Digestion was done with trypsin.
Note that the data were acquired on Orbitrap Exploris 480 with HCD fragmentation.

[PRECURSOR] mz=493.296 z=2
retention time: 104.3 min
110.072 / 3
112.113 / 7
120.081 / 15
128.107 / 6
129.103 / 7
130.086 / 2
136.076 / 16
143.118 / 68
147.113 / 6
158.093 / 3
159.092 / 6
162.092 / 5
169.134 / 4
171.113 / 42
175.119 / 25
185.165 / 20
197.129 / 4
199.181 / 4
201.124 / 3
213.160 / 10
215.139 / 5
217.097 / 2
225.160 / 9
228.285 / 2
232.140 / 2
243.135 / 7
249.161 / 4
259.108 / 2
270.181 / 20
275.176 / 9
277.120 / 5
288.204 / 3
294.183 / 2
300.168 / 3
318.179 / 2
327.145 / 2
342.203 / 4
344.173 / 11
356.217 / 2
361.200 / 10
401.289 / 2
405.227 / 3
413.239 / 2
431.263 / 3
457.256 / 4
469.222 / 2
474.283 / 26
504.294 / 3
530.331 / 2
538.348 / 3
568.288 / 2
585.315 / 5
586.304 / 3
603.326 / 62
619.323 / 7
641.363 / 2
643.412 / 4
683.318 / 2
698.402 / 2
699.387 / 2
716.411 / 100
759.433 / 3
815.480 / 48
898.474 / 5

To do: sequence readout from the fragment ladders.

From precursor m/z 493.296 and charge 2+, the neutral mass comes to 984.577 Da.

Reading the y ions from the C-terminus, with water plus a proton (19.018) as the start:
y1 175.119: +156.101 = R
y2 361.200: +186.081 = W
y3 474.283: +113.083 = L/I
y4 603.326: +129.043 = E
y5 716.411: +113.085 = L/I
y6 815.480: +99.069 = V
Gap between the last y ion and the whole peptide (MH+): 170.10 = possibly A + V, or G + L/I

For the b series, read from the N-terminus and start from a proton (1.007):
b2 171.113: +170.106 = possibly A + V, or G + L/I
b3 270.181: +99.068 = V

Putting the steps together: (170.106 Da)VLELWR. This is not a full sequence. Mass does not tell L from I, so L stands for either.

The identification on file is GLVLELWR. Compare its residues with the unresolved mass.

GL accounts for the 170.106 gap (calc. 170.106).
Total: 984.576 Da calculated, 984.577 Da from the precursor.

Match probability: 0.99
Peaks accounted for: a2 = 143.12; y1-NH3 = 158.09; immonium W = 159.09; b2 = 171.11; y1 = 175.12; int. LV-CO = 185.17; int. LV = 213.16; int. LE-CO = 215.14; int. LE = 243.14; b3 = 270.18; int. VLE = 342.20; y2-NH3 = 344.17; int. LEL = 356.22; y2 = 361.20; y3-NH3 = 457.26; y3 = 474.28; y4-H2O = 585.32; y4-NH3 = 586.30; y4 = 603.33; y5-H2O = 698.40; y5-NH3 = 699.39; y5 = 716.41; y6 = 815.48